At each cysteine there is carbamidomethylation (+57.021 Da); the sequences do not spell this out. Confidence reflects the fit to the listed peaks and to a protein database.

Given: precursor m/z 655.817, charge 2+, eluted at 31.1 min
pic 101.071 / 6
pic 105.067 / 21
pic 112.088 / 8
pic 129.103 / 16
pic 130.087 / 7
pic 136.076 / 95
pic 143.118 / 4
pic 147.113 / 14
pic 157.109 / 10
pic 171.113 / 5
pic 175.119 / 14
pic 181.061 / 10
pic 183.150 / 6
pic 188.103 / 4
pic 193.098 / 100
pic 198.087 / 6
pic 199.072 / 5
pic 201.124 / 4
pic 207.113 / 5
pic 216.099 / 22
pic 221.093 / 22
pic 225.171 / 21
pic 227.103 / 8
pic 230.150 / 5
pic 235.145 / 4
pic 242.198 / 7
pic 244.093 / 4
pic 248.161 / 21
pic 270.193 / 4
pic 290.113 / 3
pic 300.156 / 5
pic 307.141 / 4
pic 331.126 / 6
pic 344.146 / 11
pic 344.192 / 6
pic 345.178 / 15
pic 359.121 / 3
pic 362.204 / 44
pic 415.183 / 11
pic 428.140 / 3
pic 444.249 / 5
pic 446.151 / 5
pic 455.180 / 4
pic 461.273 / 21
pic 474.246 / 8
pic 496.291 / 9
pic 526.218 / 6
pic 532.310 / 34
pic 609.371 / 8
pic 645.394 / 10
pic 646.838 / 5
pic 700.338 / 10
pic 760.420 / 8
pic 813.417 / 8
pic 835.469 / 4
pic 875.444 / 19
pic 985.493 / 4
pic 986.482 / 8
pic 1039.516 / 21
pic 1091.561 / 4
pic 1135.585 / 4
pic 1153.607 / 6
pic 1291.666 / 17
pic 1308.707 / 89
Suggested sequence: GYSQDDIAVNTK
Chance of being right: 99%
Elemental formula: C55H87N15O22 | Calculated mass: 1309.6150 Da | Matched intensity: 62% | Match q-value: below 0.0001 | Observed mass: 1309.619 Da | Order taken from the database: G1-Y2, S3-Q4
Matched peaks:
pic 101.071 / 6 <Q immonium>
pic 105.067 / 21 <unknown>
pic 112.088 / 8 <unknown>
pic 129.103 / 16 <y1-H2O>
pic 130.087 / 7 <y1-NH3>
pic 136.076 / 95 <Y immonium>
pic 143.118 / 4 <AV-CO internal>
pic 147.113 / 14 <y1>
pic 157.109 / 10 <unknown>
pic 171.113 / 5 <AV internal>
pic 175.119 / 14 <unknown>
pic 181.061 / 10 <unknown>
pic 183.150 / 6 <unknown>
pic 188.103 / 4 <SQ-CO internal>
pic 193.098 / 100 <a2>
pic 198.087 / 6 <SQ-H2O internal>
pic 199.072 / 5 <unknown>
pic 201.124 / 4 <unknown>
pic 207.113 / 5 <unknown>
pic 216.099 / 22 <SQ internal>
pic 221.093 / 22 <b2>
pic 225.171 / 21 <unknown>
pic 227.103 / 8 <unknown>
pic 230.150 / 5 <y2-H2O>
pic 235.145 / 4 <unknown>
pic 242.198 / 7 <unknown>
pic 244.093 / 4 <QD internal>
pic 248.161 / 21 <y2>
pic 270.193 / 4 <unknown>
pic 290.113 / 3 <b3-H2O>
pic 300.156 / 5 <DIA internal>
pic 307.141 / 4 <unknown>
pic 331.126 / 6 <SQD internal>
pic 344.146 / 11 <DDI internal>
pic 344.192 / 6 <y3-H2O>
pic 345.178 / 15 <y3-NH3>
pic 359.121 / 3 <QDD internal>
pic 362.204 / 44 <y3>
pic 415.183 / 11 <DDIA internal>
pic 428.140 / 3 <unknown>
pic 444.249 / 5 <y4-NH3>
pic 446.151 / 5 <SQDD internal>
pic 455.180 / 4 <unknown>
pic 461.273 / 21 <y4>
pic 474.246 / 8 <unknown>
pic 496.291 / 9 <unknown>
pic 526.218 / 6 <unknown>
pic 532.310 / 34 <y5>
pic 609.371 / 8 <unknown>
pic 645.394 / 10 <y6>
pic 646.838 / 5 <unknown>
pic 700.338 / 10 <unknown>
pic 760.420 / 8 <y7>
pic 813.417 / 8 <unknown>
pic 835.469 / 4 <unknown>
pic 875.444 / 19 <y8>
pic 985.493 / 4 <y9-H2O>
pic 986.482 / 8 <y9-NH3>
pic 1039.516 / 21 <unknown>
pic 1091.561 / 4 <unknown>
pic 1135.585 / 4 <unknown>
pic 1153.607 / 6 <unknown>
pic 1291.666 / 17 <unknown>
pic 1308.707 / 89 <unknown>
Another precursor seems to contribute: RLPELPENANR, charge 2, m/z 654.86; its peaks: y1 (175.119); b2 (270.193); y4 (474.246); b4 (496.291); b5 (609.371); y6 (700.338); b7 (835.469); y9 (1039.516)

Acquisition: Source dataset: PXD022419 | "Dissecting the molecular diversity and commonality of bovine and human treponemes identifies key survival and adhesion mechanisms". enzyme=trypsin. Spectra were acquired on Q Exactive.